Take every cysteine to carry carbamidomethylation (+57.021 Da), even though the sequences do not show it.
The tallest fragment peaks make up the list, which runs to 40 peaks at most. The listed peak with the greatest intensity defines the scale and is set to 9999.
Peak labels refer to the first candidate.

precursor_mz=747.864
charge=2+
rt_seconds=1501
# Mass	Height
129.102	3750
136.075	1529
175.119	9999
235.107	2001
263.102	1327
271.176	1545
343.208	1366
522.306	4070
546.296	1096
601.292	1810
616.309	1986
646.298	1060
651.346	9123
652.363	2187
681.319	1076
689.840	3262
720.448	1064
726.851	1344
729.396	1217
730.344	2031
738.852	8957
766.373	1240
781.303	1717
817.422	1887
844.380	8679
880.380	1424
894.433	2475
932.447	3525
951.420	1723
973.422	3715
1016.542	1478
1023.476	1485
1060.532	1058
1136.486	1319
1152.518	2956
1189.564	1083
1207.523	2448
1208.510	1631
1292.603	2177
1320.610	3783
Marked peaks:
m/z 175.12: y_1 +R
m/z 522.31: y_4 +YAL
m/z 651.35: y_5 +E
m/z 766.37: y_6 +D
m/z 894.43: y_7 +Q
m/z 1023.48: y_8 +E
m/z 1152.52: y_9 +E
m/z 343.21: b_3 +VSR
m/z 601.29: b_5 +EE
m/z 844.38: b_7 +QD
m/z 973.42: b_8 +E
m/z 1136.49: b_9 +Y
m/z 1207.52: b_10 +A
m/z 1320.61: b_11 +L
m/z 271.18: y_2-NH3
m/z 646.30: y_10-NH3++
m/z 738.85: precursor-H2O++
m/z 235.11: int. YA
m/z 136.08: immonium Y
Assignment: VSREEQDEYALR
Confidence: secure, 99%
Backbone bonds with an ion: 9 of 11 | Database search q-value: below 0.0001 | Source protein: acetyl-CoA C-acyltransferase (100115579, A0A7M7GBC1) | Protein's organism: Nasonia vitripennis | Precursor neutral mass: 1493.713 Da

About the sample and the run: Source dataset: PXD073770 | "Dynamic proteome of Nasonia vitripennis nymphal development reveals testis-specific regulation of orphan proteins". The sample was obtained from Nasonia vitripennis. The protease used was trypsin. Instrument of acquisition: Q Exactive HF.